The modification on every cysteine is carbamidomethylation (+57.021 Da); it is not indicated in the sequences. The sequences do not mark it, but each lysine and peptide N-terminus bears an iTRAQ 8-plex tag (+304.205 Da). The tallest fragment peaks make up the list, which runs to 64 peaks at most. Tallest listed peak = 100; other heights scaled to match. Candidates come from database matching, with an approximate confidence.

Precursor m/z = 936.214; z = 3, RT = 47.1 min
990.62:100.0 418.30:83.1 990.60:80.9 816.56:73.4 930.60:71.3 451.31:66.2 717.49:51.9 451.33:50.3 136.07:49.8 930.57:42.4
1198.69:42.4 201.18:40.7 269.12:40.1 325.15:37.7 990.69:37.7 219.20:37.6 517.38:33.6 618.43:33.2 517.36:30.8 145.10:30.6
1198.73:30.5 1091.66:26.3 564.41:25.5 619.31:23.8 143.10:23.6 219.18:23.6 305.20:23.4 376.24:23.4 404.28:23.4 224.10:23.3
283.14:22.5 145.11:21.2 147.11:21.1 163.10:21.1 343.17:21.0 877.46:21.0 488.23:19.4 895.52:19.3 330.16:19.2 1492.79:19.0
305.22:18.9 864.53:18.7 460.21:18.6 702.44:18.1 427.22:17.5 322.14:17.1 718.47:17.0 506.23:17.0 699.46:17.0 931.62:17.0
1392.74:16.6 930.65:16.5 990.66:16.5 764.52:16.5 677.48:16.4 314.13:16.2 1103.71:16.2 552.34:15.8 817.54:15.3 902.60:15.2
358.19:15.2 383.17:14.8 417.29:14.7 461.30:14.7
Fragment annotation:
451.31	y(1)
564.41	y(2)
677.48	y(3)
764.52	y(4)
990.62	y(6)
1103.71	y(7)
552.34	y(7)(2+)
418.30	b(1)
517.36	b(2)
618.43	b(3)
717.49	b(4)
816.56	b(5)
930.60	b(6)
1198.73	b(9)
699.46	b(4)-H2O
902.60	a(6)
383.17	int NPGN
427.22	int IPES
506.23	int PSGTY
619.31	int PSGTYI
136.07	Imm-Y
Interpretation: LVTVVNPGNPSGTYIPESLLK - 99%
Modifications: only the fixed ones | Elemental formula: C114[13C]14H212N30[15N]2O37 | Stretches of unproven order: P7-N9, P10-Y14, P16-E17

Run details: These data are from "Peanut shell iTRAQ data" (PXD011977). The sample was obtained from Arachis hypogaea. Experimental condition: run type: fraction series; material: shell; extract: high-pH reversed-phase peptide fraction; itraq channels: mixed treatment conditions. Proteins were proteolysed with trypsin. Spectrometer: TripleTOF 5600.